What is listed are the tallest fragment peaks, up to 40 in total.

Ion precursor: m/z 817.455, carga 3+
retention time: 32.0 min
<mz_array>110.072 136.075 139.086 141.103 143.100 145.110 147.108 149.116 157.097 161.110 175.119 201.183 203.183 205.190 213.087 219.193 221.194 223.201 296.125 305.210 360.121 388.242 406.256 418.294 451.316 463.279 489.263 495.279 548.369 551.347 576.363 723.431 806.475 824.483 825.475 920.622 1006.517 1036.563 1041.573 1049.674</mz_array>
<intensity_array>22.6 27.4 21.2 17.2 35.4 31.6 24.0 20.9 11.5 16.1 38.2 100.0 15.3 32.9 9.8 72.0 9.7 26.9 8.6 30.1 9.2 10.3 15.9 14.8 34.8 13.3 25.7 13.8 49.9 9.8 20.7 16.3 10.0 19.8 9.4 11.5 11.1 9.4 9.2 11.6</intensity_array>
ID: (itraq8)-TGLFTPDM(ox)AFETIVK(itraq8)R (very strong, 99%)
Formula: C97[13C]14H180N26[15N]2O31S; Share of listed intensity explained: 29%
Peak annotations: 175.12 is y1; 305.21 is whole tag; 360.12 is internal-PDM(ox); 406.26 is b1; 463.28 is b2; 548.37 is a3; 576.36 is b3; 723.43 is b4; 806.48 is b5-H2O; 824.48 is b5; 920.62 is y5; 1036.56 is b7; 1049.67 is y6

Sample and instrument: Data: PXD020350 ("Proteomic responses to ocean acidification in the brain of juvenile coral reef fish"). Sample organism: Acanthochromis polyacanthus. Recorded for this sample: material: whole brain; time: juvenile, 5 weeks old; extract: protein, tryptic peptides, SCX fractionated; mixed channels: control and elevated CO2 (short-term, long-term, inter-generational) for sensitive and tolerant parental phenotypes. Protein cleavage by trypsin. The instrument used was Q Exactive HF.